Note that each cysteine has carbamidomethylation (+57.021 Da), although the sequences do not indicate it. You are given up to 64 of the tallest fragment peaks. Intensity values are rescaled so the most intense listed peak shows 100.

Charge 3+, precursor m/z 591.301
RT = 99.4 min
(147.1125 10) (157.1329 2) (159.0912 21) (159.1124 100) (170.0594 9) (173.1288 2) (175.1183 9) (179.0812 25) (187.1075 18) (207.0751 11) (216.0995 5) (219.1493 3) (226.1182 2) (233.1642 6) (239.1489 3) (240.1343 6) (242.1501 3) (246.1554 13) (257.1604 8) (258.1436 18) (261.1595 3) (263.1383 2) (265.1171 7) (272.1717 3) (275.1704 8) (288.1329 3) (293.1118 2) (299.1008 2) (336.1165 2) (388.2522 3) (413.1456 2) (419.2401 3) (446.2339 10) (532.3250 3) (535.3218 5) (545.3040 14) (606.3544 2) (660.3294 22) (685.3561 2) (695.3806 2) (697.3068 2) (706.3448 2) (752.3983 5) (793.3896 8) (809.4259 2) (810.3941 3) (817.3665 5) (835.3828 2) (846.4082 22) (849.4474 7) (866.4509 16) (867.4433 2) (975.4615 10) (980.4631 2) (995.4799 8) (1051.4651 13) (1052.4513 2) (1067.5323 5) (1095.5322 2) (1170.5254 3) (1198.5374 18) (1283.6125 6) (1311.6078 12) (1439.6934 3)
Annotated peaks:
- 147.1125: y1
- 275.1704: y2
- 388.2522: y3
- 535.3218: y4
- 606.3544: y5
- 685.3561: y11^2
- 793.3896: y13^2
- 187.1075: b2
- 257.1604: y2-18
- 258.1436: y2-17
- 752.3983: y6-17
- 995.4799: y8-18
- 159.1124: a2
Suggested sequence: SVTDSIRDEYAFLQK
Match confidence: 0.99
Formula: C78H122N20O27
Calculated monoisotopic mass: 1770.8788 Da
Protein's organism: Homo sapiens
Order taken from the database: S1-V2, T3-D4, S5-Y10

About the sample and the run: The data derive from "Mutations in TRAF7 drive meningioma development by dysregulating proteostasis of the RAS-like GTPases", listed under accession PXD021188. The sample was obtained from Homo sapiens. Experimental condition: material: primary meningeal cells; extract: tryptic digest, total proteome. Digested with trypsin. Acquisition instrument: Q Exactive HF.